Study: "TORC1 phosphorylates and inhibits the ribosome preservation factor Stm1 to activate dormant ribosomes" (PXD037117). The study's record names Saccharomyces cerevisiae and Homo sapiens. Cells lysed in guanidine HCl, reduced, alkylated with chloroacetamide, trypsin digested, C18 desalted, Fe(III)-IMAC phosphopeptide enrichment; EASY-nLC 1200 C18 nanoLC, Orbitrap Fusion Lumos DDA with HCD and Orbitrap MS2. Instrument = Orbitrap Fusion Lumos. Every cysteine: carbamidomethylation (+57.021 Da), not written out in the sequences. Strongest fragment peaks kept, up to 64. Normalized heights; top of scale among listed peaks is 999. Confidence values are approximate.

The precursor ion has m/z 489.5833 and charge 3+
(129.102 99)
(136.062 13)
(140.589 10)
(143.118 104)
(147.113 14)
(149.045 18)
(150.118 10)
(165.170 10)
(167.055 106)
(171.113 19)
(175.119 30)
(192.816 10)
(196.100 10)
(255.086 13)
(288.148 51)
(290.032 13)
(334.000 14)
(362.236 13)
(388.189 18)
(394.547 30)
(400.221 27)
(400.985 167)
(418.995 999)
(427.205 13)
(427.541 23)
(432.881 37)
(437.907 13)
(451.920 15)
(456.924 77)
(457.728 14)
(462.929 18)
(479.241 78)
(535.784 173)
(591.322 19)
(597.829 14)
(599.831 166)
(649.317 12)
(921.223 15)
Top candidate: GIKLS[+79.9663]IAEERDR
ID confidence: almost certain
Not ruled out: none
PTMs: phosphorylation on S5; Calculated monoisotopic mass: 1465.7290 Da; Precursor mass error: -0.6 ppm; Intensity explained: 31%; Backbone bonds with an ion: 4 of 11; Measured neutral mass: 1465.728 Da; Order not shown by the fragments: G1-I2, K3-I6, A7-E8, E9-D11
Annotated peaks: a2 = 143.118, b2 = 171.113, y1 = 175.119, y4^2 = 288.148, y6^2 = 388.189, y10^3 = 432.881, p-H3PO4^3 = 456.924, y8-H3PO4^2 = 479.241, y9-H3PO4^2 = 535.784, b11-H3PO4^2 = 597.829, y10-H3PO4^2 = 599.831